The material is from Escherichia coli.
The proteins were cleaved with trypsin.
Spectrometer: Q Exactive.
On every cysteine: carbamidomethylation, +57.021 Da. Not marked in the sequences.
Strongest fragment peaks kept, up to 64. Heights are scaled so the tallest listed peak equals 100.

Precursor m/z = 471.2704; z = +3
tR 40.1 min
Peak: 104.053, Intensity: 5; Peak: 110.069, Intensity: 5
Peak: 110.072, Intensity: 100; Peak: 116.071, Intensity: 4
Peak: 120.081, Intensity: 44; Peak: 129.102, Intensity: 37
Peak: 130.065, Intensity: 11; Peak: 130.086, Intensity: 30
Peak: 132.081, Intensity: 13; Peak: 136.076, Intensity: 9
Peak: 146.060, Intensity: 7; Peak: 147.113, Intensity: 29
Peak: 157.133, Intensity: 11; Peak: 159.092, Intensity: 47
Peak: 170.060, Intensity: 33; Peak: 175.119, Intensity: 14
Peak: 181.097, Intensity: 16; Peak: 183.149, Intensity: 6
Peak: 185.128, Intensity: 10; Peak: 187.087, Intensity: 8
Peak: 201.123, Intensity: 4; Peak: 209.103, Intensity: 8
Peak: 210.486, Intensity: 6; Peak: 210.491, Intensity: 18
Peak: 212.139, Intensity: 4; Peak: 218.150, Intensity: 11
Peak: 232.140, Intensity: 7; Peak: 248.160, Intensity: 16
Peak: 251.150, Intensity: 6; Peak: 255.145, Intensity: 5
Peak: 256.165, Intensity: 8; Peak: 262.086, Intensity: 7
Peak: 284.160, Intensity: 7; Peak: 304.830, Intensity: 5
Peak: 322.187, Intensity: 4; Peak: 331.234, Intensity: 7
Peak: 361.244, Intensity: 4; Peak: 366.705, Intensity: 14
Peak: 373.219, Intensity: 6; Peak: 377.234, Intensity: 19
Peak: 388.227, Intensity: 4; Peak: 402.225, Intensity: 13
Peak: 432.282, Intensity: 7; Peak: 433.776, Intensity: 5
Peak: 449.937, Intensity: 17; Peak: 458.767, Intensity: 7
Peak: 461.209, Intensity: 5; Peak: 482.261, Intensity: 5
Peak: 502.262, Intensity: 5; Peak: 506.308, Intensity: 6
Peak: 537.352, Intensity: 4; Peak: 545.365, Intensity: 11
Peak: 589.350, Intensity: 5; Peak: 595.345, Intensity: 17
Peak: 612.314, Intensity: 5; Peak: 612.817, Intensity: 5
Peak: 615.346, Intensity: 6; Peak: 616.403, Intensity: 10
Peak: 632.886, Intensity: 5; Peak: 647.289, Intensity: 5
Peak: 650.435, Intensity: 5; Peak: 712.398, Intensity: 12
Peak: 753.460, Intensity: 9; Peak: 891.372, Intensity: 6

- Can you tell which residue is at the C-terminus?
  Residue: lysine (K).

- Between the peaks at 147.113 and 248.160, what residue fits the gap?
  gap=101.047; residue=threonine (T); residue mass=101.048

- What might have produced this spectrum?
  M(ox)PTSLIHALALTK
Probability correct: 0.99

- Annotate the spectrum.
  M immonium at 104.053, H immonium at 110.072, y(2)-NH3²⁺ at 116.071, y(1)-H2O at 129.102, y(1)-NH3 at 130.086, y(1) at 147.113, b(2)-CH4SO at 181.097, y(2) at 248.160, ALA internal at 256.165, IHA internal at 322.187, y(3) at 361.244, y(7)²⁺ at 377.234, y(4) at 432.282, y(8)²⁺ at 433.776, p-CH4SO³⁺ at 449.937, b(5)-CH4SO at 482.261, y(5) at 545.365, b(6)-CH4SO at 595.345, y(6) at 616.403, y(12)²⁺ at 632.886, y(7) at 753.460
Likely co-fragmented peptide: VLRPAILWNDGR/3 at m/z 470.61, with y(1) at 175.119, y(2) at 232.140, y(4) at 461.209, b(5) at 537.352, y(5) at 647.289, b(6) at 650.435